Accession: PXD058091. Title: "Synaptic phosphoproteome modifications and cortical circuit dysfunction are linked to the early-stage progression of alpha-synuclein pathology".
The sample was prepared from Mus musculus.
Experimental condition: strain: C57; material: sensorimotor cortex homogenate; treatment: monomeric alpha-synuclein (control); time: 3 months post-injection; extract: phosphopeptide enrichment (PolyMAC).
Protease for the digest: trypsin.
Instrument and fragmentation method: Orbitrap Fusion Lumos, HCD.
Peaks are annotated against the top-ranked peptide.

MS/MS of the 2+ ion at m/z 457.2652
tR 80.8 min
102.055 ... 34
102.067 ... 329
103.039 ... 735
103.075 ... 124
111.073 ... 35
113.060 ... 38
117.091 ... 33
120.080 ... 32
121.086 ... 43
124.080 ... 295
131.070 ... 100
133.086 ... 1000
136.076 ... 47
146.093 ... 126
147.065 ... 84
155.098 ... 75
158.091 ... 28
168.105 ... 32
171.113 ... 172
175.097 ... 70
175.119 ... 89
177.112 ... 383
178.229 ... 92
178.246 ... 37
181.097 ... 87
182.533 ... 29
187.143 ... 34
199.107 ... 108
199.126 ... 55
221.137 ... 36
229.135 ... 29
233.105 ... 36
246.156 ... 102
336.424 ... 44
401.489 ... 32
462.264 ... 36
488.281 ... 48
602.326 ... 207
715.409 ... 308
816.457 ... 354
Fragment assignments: 158.091 is y1-NH3, 171.113 is a2, 175.119 is y1, 181.097 is b2-H2O, 199.107 is b2, 602.326 is y5, 715.409 is y6
Peptide candidates:
#1 TPLSPSRR, probable, 90%
Mods: none
Calculated mass: 912.5141 Da
Intensity explained: 18%
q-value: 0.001
Measured neutral mass: 912.516 Da
Stretches of unproven order: T1-P2, S4-R7